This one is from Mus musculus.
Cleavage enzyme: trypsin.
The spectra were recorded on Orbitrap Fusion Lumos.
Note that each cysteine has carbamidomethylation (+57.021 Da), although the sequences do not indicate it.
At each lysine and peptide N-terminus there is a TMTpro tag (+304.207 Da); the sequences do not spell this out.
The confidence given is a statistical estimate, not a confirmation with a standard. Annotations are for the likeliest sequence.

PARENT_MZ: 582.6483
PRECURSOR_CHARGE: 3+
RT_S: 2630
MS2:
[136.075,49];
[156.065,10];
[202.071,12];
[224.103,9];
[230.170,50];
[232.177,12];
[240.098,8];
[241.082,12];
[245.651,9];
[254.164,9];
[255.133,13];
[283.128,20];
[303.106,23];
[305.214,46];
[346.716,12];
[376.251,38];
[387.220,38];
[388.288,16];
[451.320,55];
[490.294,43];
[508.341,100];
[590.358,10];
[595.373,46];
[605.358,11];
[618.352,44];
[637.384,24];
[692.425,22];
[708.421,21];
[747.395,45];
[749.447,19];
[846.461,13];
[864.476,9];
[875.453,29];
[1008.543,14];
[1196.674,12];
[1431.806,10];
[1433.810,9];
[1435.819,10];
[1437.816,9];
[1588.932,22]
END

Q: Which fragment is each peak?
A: 136.075 [immonium Y] | 305.214 [tag ion] | 376.251 [b1] | 451.320 [y1] | 490.294 [b2] | 508.341 [y2] | 590.358 [a3] | 618.352 [b3] | 637.384 [y3] | 708.421 [y4] | 747.395 [b4] | 875.453 [b5]

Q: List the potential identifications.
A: ANQEQYAEGK
Est. probability: 99%
Other contenders: -

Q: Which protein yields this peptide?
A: Mortality factor 4-like protein 1 (Morf4l1, P60762), residues 118 to 127.

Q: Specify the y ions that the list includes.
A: y1, y2, y3 and y4.